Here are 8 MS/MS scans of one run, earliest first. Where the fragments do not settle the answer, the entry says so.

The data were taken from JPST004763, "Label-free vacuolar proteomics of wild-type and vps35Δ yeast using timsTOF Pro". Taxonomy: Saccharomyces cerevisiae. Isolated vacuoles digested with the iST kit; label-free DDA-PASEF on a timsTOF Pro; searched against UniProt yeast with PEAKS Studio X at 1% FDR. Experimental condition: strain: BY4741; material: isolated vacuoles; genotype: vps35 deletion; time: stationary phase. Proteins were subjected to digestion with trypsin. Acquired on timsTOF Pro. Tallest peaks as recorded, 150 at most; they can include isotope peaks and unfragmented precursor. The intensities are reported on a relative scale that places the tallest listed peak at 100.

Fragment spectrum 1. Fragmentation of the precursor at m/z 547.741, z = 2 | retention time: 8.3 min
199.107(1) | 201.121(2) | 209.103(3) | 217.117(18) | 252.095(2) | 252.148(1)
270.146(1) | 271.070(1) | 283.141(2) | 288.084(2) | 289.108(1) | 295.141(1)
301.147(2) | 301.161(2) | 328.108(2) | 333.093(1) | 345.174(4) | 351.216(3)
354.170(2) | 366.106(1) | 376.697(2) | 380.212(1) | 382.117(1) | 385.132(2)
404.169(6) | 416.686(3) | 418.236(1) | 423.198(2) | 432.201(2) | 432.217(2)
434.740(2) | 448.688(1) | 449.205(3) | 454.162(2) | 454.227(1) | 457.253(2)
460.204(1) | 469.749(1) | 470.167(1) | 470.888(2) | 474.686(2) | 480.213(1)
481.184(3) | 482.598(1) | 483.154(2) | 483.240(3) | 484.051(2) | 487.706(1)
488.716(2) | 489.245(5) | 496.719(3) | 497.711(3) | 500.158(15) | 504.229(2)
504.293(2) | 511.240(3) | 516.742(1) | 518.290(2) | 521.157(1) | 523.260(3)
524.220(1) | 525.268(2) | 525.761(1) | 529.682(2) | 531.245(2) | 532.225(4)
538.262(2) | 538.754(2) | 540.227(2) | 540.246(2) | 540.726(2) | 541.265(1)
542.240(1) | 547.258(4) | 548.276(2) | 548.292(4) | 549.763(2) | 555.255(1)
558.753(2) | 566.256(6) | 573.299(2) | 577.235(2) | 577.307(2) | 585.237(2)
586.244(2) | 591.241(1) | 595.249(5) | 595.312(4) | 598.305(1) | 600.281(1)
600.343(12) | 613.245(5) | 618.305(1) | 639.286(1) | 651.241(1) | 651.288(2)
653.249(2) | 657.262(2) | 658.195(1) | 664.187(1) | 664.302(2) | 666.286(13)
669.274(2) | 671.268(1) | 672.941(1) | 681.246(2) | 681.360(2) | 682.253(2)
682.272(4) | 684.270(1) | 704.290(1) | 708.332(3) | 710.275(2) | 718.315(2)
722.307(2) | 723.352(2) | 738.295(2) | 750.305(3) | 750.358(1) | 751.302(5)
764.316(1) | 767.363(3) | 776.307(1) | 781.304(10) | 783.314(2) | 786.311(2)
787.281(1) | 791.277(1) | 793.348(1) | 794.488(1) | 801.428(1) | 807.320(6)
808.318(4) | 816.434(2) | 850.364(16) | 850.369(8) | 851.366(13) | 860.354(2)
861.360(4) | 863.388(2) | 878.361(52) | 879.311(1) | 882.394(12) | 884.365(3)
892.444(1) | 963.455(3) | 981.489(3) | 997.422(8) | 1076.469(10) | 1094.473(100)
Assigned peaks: nothing assigned
ID: unknown

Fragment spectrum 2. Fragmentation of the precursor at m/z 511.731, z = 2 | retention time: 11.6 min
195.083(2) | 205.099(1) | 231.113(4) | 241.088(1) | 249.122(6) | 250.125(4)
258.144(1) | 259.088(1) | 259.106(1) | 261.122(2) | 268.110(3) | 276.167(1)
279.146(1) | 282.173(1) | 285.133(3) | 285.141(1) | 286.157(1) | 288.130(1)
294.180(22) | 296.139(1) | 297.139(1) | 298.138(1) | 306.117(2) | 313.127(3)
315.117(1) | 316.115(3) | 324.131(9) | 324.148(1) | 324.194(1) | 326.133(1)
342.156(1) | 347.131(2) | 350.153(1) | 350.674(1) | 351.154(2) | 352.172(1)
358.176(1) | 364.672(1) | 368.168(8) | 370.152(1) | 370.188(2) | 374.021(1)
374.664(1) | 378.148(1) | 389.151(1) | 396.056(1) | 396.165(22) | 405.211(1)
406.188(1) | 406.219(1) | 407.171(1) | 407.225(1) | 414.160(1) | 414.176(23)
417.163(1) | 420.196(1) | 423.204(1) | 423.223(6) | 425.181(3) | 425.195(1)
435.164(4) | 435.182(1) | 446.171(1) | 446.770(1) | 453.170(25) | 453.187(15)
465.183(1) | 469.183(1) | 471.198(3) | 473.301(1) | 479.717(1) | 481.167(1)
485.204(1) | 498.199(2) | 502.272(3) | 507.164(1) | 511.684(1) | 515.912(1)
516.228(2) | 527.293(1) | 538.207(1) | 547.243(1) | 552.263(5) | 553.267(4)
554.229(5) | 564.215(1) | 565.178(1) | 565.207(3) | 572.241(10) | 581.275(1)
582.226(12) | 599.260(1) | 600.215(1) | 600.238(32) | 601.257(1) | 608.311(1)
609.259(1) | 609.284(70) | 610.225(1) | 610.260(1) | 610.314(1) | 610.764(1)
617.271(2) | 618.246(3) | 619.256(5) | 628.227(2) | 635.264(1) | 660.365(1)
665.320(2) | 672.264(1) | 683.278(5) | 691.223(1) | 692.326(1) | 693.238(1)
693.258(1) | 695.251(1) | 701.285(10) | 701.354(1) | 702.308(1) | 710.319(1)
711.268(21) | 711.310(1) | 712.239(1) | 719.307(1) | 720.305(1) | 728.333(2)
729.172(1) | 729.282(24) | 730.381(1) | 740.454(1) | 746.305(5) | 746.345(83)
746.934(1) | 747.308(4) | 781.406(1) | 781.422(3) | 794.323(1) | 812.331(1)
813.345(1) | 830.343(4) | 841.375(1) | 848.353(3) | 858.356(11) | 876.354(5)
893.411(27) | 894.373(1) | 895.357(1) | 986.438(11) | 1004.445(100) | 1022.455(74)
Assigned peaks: nothing assigned
ID: not identified

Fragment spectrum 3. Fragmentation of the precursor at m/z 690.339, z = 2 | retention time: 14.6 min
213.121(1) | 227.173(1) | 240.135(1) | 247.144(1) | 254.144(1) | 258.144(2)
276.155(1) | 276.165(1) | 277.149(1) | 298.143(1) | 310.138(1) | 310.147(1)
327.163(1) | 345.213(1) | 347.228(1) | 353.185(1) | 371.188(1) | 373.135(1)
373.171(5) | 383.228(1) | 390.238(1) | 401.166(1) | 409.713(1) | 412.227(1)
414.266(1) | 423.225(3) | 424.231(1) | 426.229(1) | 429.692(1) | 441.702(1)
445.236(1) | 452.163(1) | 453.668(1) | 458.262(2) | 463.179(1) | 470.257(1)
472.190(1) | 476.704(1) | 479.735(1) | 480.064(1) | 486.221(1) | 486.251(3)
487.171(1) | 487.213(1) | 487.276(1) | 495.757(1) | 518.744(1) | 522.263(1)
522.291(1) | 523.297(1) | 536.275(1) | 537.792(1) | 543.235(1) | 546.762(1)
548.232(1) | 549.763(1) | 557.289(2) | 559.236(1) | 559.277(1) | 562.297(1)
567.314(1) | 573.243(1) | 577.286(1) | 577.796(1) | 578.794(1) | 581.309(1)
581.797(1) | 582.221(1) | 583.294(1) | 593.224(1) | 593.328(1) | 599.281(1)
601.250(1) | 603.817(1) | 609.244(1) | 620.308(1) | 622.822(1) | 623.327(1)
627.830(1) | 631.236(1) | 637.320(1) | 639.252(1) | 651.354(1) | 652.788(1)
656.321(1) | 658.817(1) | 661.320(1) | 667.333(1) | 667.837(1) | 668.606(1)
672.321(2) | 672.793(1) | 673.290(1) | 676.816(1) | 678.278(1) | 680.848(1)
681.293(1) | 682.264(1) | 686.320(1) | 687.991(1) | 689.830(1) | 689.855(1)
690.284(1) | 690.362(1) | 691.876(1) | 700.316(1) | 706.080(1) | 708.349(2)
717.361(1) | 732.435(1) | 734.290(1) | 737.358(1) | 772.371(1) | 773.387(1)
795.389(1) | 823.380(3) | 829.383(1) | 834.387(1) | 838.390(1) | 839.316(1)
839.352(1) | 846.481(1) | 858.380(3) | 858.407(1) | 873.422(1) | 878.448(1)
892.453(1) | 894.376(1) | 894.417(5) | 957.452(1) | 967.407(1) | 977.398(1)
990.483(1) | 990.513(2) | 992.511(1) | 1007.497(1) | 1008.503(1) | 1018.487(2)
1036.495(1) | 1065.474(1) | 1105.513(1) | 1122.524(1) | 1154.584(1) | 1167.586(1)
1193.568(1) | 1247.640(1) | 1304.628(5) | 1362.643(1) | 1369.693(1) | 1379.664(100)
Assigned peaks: nothing assigned
ID: none found

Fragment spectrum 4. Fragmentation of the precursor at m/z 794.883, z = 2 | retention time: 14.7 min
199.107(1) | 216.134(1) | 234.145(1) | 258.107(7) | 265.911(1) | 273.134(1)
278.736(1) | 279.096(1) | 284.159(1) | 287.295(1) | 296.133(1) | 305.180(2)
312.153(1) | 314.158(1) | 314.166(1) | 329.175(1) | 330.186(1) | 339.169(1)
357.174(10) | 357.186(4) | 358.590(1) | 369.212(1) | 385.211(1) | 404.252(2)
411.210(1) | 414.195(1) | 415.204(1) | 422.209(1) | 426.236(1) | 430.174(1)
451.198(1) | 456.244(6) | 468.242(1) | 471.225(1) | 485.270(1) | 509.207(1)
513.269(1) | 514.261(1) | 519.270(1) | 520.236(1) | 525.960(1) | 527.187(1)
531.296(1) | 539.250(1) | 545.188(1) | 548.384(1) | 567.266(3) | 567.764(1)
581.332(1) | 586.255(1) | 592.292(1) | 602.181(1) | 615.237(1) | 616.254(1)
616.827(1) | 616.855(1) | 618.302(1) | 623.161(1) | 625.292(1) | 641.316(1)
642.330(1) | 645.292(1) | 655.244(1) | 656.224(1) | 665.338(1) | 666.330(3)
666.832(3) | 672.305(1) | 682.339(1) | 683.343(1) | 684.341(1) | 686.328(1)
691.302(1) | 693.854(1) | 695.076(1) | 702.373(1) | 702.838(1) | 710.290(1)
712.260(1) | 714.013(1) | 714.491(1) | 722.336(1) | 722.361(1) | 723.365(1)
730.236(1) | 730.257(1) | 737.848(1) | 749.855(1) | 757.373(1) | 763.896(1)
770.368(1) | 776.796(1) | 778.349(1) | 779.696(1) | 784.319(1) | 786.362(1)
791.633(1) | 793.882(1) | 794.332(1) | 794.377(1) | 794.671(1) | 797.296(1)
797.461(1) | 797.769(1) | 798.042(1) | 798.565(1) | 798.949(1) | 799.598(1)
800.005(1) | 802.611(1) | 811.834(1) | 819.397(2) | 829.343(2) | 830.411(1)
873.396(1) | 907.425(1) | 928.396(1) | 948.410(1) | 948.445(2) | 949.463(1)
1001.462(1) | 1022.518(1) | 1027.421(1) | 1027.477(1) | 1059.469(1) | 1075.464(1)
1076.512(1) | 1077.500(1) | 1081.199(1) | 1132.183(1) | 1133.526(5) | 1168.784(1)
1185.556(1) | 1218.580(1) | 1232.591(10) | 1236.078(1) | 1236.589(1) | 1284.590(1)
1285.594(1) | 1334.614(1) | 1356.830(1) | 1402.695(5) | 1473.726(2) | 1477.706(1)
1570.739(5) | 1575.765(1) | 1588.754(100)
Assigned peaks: nothing assigned
ID: unassigned

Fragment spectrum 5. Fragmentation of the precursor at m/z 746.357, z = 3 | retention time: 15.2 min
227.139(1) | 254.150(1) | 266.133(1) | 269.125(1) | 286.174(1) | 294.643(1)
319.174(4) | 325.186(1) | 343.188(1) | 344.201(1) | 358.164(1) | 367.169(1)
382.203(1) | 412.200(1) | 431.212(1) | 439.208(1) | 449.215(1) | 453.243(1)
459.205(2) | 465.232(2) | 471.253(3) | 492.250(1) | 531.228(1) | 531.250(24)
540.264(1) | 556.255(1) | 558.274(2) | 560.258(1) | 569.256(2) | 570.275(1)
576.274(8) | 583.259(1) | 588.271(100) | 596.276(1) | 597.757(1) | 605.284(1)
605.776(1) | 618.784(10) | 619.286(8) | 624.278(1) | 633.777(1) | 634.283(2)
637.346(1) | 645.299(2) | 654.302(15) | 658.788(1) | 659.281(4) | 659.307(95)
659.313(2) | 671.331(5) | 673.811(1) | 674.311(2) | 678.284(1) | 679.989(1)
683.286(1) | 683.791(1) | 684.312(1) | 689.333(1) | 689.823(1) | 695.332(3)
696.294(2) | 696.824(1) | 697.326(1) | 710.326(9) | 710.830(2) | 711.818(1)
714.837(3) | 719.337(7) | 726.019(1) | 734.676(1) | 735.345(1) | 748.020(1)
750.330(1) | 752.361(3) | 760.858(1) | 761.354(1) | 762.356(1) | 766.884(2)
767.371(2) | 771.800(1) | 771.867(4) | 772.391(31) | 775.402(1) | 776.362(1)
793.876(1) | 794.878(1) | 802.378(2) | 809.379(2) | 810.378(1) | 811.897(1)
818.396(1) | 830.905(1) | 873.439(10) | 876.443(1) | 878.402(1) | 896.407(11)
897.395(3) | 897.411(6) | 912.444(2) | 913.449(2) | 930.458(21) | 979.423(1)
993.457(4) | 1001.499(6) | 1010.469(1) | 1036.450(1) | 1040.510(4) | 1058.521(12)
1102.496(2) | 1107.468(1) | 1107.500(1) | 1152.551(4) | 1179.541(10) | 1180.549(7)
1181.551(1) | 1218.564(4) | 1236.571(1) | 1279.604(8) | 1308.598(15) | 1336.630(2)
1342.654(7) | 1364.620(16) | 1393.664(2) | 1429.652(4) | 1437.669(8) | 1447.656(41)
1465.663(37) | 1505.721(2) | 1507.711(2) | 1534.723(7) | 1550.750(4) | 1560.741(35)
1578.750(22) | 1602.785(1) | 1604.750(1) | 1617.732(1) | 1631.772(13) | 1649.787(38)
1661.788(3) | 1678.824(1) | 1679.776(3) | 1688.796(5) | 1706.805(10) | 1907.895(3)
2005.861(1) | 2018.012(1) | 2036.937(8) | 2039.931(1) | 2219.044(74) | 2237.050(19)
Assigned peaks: nothing assigned
ID: no confident match

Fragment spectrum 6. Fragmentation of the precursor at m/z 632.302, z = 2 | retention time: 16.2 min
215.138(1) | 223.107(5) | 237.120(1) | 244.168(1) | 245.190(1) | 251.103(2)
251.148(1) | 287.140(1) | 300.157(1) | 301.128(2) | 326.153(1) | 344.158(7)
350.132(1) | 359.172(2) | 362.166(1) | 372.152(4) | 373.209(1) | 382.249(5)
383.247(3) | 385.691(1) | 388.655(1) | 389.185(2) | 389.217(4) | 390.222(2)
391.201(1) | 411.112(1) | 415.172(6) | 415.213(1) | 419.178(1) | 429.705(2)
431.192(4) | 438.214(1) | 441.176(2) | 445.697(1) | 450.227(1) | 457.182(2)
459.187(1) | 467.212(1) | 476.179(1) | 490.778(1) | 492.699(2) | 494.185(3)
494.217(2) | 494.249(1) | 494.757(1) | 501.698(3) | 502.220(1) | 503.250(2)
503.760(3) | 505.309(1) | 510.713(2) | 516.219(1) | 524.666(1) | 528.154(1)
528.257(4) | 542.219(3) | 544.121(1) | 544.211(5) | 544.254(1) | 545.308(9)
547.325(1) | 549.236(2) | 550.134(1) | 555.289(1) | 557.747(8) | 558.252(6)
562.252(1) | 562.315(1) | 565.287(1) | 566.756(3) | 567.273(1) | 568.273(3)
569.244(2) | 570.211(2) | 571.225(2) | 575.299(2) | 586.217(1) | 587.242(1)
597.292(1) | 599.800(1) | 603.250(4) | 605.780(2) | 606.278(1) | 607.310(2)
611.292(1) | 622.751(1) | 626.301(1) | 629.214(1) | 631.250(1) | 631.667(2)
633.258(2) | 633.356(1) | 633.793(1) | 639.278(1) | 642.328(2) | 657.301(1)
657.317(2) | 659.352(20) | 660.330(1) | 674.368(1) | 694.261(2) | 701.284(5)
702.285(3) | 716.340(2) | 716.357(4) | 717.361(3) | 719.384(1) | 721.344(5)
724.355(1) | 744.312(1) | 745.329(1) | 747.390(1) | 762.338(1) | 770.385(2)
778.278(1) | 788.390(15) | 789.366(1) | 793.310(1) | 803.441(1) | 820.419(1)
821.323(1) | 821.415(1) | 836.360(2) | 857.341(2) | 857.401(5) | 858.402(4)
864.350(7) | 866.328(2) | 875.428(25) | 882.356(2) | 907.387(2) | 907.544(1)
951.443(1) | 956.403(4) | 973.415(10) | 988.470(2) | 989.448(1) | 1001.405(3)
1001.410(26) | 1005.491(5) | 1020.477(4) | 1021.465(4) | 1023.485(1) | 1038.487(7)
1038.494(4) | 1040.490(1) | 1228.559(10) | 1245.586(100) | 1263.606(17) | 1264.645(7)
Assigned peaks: nothing assigned
ID: unknown

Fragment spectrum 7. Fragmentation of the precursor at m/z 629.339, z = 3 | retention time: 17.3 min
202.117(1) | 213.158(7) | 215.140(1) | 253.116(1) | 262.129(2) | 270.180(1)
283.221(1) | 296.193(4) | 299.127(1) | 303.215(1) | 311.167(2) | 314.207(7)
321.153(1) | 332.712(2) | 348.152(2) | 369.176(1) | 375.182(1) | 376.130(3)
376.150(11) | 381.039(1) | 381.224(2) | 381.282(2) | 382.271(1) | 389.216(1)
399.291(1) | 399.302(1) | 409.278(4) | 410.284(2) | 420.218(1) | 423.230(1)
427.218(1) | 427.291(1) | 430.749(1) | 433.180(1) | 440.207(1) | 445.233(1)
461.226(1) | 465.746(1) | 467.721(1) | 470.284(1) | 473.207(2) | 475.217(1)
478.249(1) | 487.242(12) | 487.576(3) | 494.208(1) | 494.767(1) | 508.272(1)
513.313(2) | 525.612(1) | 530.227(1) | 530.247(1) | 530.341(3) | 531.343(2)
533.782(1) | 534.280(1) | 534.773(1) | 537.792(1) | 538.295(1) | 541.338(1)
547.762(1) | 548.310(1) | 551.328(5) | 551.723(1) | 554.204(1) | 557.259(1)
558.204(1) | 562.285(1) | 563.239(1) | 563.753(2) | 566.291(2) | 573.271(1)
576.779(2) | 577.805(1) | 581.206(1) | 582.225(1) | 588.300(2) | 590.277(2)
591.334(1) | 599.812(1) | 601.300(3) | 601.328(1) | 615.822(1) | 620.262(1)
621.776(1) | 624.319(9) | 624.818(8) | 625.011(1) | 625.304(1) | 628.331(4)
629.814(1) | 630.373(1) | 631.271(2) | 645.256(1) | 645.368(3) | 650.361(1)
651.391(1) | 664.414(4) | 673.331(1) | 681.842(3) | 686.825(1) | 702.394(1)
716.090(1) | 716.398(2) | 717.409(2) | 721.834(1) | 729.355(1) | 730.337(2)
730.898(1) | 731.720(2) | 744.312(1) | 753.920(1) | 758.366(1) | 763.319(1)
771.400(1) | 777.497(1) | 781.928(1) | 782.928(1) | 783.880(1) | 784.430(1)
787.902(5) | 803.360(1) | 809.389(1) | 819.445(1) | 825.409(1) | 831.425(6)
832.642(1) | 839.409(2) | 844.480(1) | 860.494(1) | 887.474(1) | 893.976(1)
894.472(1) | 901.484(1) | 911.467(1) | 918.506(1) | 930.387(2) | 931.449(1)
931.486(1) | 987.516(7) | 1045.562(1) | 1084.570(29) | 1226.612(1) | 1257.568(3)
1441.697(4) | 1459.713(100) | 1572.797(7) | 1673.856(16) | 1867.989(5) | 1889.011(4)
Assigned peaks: nothing assigned
ID: no peptide assigned

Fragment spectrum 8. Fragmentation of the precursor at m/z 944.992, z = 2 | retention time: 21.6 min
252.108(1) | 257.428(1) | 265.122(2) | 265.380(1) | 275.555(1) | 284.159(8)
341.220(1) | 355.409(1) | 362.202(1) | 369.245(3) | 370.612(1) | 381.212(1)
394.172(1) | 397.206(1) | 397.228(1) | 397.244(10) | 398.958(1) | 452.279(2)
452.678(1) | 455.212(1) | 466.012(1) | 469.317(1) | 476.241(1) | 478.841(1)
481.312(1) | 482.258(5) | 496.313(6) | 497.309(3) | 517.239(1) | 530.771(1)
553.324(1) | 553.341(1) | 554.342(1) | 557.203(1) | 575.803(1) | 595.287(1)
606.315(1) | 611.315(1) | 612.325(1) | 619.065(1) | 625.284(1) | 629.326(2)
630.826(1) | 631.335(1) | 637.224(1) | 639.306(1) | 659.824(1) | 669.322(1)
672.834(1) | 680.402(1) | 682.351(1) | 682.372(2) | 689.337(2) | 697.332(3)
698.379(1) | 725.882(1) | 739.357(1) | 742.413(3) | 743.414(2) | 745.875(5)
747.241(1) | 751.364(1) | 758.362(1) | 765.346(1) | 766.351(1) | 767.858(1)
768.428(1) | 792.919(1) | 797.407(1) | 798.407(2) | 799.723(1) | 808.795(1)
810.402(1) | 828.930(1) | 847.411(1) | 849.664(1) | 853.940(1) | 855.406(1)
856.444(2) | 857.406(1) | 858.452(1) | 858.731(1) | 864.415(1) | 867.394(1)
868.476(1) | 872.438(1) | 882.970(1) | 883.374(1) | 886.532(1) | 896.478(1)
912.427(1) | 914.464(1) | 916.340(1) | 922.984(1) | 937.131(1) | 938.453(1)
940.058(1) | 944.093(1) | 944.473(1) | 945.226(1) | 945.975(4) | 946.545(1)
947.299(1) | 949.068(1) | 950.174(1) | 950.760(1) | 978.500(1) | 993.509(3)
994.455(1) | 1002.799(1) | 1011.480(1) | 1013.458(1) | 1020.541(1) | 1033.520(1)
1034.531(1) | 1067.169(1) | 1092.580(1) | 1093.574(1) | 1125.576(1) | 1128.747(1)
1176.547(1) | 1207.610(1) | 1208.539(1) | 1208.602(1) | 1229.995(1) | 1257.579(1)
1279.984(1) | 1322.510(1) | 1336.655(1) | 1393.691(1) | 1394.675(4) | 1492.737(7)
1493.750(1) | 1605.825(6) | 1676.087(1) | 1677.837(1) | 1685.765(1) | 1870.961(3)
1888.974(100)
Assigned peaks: y4 (482.258), y6 +SL (682.372), y7 +D (797.407), y8 +D (912.427), b10 (1092.580), b11 +D (1207.610), y16-17^2 (872.438), b11-18^2 (595.287), b12-17^2 (639.306), p (1888.974), b10 iso1 (1093.574)
ID: KSSIGFFPLDDSLFTSK (prob. 0.60)